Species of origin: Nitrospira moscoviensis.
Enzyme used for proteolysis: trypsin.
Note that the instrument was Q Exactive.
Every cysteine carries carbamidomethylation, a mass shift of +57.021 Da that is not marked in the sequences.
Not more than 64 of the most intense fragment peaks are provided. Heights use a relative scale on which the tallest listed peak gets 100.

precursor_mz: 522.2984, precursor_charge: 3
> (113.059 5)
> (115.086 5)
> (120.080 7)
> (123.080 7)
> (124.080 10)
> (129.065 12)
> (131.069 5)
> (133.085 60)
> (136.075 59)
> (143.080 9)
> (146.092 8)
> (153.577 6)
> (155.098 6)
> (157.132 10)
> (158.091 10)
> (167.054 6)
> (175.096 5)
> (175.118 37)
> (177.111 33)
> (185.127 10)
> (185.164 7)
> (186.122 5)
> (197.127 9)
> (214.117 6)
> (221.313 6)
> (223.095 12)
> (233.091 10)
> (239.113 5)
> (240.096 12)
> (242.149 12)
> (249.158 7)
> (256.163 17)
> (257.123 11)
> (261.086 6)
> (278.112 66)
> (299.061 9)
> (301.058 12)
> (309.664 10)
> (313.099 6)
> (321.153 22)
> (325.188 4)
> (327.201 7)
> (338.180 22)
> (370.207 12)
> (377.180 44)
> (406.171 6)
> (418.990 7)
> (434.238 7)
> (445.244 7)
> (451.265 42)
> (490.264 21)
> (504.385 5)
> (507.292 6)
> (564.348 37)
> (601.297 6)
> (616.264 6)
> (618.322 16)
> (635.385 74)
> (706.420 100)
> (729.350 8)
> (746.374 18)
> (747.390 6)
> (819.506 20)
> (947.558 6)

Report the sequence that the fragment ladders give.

The precursor m/z of 522.2984 at charge 3+ translates to a neutral mass of 1563.873 Da.

y ions in order from the C-terminus, measured from water plus a proton (19.018):
y1 175.118: +156.100 = R
y2 338.180: +163.062 = Y
y3 451.265: +113.085 = L/I
y4 564.348: +113.083 = L/I
y5 635.385: +71.037 = A
y6 706.420: +71.035 = A
y7 819.506: +113.086 = L/I
y8 947.558: +128.052 = Q
Difference between MH+ and the last y ion: 617.32 = a stretch that the mass alone does not identify

b series read N-terminus first; origin at a proton (1.007):
b2 278.112: +277.105 = a mass that would fit N + Y
b3 377.180: +99.068 = V
b4 490.264: +113.084 = L/I
b5 618.322: +128.058 = Q
b6 746.374: +128.052 = Q

Result: <gap 277.105>VLQQLAALLYR, incomplete where a mass is shown. Any L could be I.

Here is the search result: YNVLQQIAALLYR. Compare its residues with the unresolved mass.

- YN: calculated 277.106, observed 277.105
Peptide mass: 1563.877 Da (calculated).

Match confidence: confident, 99%
Ion assignments: internal-AA-CO 115.086 | imm Y 136.075 | internal-AA 143.080 | internal-IA-CO 157.132 | y1-NH3 158.091 | y1 175.118 | internal-IA 185.127 | internal-NV-CO 186.122 | internal-NV 214.117 | internal-LQ 242.149 | internal-IAA 256.163 | internal-QQ 257.123 | b2-NH3 261.086 | b2 278.112 | y2-NH3 321.153 | internal-NVL 327.201 | y2 338.180 | internal-LQQ 370.207 | b3 377.180 | y3-NH3 434.238 | y3 451.265 | b4 490.264 | y4 564.348 | b5-NH3 601.297 | b5 618.322 | y5 635.385 | y6 706.420 | b6-NH3 729.350 | b6 746.374 | y7 819.506 | y8 947.558